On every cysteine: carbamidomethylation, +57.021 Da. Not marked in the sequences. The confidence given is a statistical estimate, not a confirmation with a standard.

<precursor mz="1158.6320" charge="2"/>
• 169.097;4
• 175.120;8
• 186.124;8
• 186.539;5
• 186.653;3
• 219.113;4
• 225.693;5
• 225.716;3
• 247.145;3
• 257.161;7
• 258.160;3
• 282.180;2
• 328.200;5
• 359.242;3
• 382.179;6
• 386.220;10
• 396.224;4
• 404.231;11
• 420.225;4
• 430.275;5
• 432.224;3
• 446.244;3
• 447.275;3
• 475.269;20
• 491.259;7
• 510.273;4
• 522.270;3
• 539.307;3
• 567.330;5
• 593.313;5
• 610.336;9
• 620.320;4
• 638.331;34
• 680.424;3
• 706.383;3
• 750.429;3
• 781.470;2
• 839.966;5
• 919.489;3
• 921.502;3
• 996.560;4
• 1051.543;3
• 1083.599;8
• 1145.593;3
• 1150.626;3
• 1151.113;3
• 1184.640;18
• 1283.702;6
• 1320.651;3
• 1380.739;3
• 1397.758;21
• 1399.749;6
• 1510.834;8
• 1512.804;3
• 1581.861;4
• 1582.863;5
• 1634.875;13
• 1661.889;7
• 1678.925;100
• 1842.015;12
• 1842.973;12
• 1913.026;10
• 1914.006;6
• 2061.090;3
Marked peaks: 1678.925 y16 | 638.331 b6 | 1397.758 y13 | 475.269 b5 | 1184.640 y11 | 1842.015 y17 | 404.231 b4 | 1913.026 y18 | 386.220 b4-18 | 610.336 a6 | 175.120 y1 | 186.124 int GK | 1510.834 y14 | 1083.599 y10 | 1661.889 y16-17 | 257.161 b3 | 1283.702 y12 | 382.179 int FAY | 567.330 y5 | 839.966 y16(2+) | 430.275 y4 | 1582.863 y15 13C | 620.320 b6-18 | 510.273 int KFAY | 396.224 int PAIN | 169.097 int PA | 1581.861 y15 | 996.560 y9 | 219.113 int FA | 359.242 y3 | 1380.739 y13-17 | 921.502 y17(2+) | 447.275 a5 | 919.489 b9 | 680.424 y6 | 282.180 int PAI | 781.470 y7
Rank 1: AGKFAYPAINVTSSQTLHAALR - 99%
Modified residues: none; Formula: C104H166N30O30; Theoretical neutral mass: 2315.2386 Da; Mass error: +4.7 ppm; Cleavages seen: 17 of 21; Protein match: Fructose-bisphosphate aldolase (fbaA, A0ABY6I8X1); Position in protein: 18-39; Residues whose order the peaks leave open: A1-K3, S14-Q15, A20-L21

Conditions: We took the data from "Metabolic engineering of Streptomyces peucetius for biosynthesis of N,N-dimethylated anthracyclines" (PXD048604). The sample was sourced from Streptomyces peucetius subsp. caesius. The digest was prepared with trypsin. The measurements used Q Exactive HF as the mass spectrometer and HCD for fragmentation.